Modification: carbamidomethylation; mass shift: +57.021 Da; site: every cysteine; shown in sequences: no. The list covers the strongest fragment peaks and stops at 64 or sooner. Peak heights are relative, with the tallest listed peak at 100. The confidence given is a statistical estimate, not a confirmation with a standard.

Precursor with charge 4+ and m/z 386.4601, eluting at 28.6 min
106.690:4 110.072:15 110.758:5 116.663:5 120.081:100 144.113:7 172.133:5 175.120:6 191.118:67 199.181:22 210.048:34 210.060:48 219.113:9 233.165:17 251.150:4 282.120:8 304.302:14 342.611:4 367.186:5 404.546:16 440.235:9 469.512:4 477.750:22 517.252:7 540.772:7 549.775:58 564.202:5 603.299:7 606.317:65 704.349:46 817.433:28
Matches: {"AFILGSHLTYHQR": "99%"}
Modifications: none
Formula: C71H107N21O18
Calculated mass: 1541.8103 Da
Precursor error: +0.6 ppm
Bond coverage: 9 of 12
Observed mass: 1541.811 Da
Annotated peaks: 120.08 -> imm(F) | 191.12 -> a2 | 606.32 -> y10(2+) | 549.78 -> y9(2+) | 704.35 -> y5 | 817.43 -> y6 | 477.75 -> y7(2+) | 404.55 -> y10(3+) | 110.07 -> imm(H) | 219.11 -> b2 | 440.24 -> y3 | 282.12 -> GSH internal | 603.30 -> y4 | 540.77 -> y9-H2O(2+) | 175.12 -> y1 | 251.15 -> HL internal

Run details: The sample originates from Homo sapiens. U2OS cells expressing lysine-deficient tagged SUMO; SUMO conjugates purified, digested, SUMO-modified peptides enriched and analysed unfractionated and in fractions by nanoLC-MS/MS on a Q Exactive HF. Experimental condition: strain: U2OS; material: cells; method: Q Exactive HF; fraction: F6. The protease used was trypsin. The spectra were recorded with HCD fragmentation.